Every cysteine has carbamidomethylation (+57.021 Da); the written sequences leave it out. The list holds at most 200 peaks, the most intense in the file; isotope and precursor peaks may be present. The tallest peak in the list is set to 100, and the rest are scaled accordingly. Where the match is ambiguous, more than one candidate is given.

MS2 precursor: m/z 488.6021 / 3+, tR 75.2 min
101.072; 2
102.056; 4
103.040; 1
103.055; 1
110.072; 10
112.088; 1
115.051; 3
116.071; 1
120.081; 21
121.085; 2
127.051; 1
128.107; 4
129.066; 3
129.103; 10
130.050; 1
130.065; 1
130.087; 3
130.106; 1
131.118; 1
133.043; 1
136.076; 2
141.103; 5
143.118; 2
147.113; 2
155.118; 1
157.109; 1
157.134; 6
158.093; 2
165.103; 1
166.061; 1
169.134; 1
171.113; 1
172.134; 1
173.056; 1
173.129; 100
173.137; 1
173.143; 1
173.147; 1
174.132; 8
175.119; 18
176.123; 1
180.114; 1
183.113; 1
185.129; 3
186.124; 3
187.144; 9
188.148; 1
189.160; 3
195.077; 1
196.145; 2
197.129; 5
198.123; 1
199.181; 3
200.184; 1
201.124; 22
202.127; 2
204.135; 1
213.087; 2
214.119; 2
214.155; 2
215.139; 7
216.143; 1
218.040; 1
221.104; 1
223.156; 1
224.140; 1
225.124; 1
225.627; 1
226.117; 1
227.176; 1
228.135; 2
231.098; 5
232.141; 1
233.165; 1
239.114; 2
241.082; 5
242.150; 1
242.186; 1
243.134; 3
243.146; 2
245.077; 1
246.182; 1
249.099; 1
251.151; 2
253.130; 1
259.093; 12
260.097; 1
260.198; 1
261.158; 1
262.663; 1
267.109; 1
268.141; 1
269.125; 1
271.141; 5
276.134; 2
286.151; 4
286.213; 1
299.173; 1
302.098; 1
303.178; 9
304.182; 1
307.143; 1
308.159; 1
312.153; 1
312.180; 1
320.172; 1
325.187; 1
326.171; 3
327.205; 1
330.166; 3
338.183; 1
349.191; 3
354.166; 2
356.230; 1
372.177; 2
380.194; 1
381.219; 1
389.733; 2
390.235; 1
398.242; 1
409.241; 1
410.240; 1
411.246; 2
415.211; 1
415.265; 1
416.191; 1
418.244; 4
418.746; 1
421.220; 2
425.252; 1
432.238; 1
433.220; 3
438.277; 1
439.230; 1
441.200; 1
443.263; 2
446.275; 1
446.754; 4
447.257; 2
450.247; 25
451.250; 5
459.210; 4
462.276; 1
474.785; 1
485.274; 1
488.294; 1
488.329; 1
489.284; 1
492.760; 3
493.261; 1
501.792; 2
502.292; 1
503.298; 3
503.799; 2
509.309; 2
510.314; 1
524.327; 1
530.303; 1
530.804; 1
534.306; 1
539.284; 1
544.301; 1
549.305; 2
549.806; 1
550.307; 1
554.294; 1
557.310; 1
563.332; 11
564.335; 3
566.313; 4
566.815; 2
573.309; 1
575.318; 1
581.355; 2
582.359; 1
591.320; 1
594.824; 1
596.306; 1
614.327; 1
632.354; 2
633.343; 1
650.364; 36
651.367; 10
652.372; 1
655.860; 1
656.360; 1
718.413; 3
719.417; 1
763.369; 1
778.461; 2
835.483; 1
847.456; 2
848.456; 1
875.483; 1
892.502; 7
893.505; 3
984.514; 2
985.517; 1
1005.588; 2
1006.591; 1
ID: SLEEIK(+114.04)SLFQR (very strong)
PTMs: a diglycine remnant of ubiquitin on K6 | Precursor error: +4.4 ppm | Explained intensity: 61% | Protein: Phospholipid-transporting ATPase VD (ATP10D, Q9P241) | Neutral mass: 1462.784 Da | Residues whose order the peaks leave open: S1-L2
Fragment matches: 175.119 [y1+], 303.178 [y2+], 450.247 [y3+], 563.332 [y4+], 650.364 [y5+], 892.502 [y6+], 446.754 [y6++], 1005.588 [y7+], 503.298 [y7++], 201.124 [b2+], 330.166 [b3+], 459.210 [b4+], 157.109 [y1-H2O+], 158.093 [y1-NH3+], 286.151 [y2-NH3+], 432.238 [y3-H2O+], 433.220 [y3-NH3+], 632.354 [y5-H2O+], 633.343 [y5-NH3+], 875.483 [y6-NH3+], 183.113 [b2-H2O+], 312.153 [b3-H2O+], 441.200 [b4-H2O+], 173.129 [a2+], 215.139 [LE-CO internal], 225.124 [LE-H2O internal], 231.098 [EE-CO internal], 241.082 [EE-H2O internal], 243.134 [LE internal], 259.093 [EE internal], 276.134 [FQ internal], 354.166 [LEE-H2O internal], 356.230 [IK(+114.04) internal], 372.177 [LEE internal], 425.252 [IK(+114.04)S-H2O internal], 443.263 [IK(+114.04)S internal], 485.274 [EIK(+114.04) internal], 101.072 [imm. Q], 102.056 [imm. E], 112.088 [imm. R-NH3], 120.081 [imm. F], 121.085 [imm. F M+1], 176.123 [y1+ M+1], 202.127 [b2+ M+1], 216.143 [LE-CO internal M+1], 260.097 [EE internal M+1], 304.182 [y2+ M+1], 447.257 [y6++ M+1], 451.250 [y3+ M+1], 503.799 [y7++ M+1], 564.335 [y4+ M+1], 651.367 [y5+ M+1], 652.372 [y5+ M+2], 893.505 [y6+ M+1], 1006.591 [y7+ M+1]

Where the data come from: Taxon: Homo sapiens. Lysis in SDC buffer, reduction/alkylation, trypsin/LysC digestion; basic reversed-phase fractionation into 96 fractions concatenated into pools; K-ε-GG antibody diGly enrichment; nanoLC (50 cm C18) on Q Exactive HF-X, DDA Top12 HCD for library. The peptides result from digestion with trypsin. MS/MS fragmentation: HCD.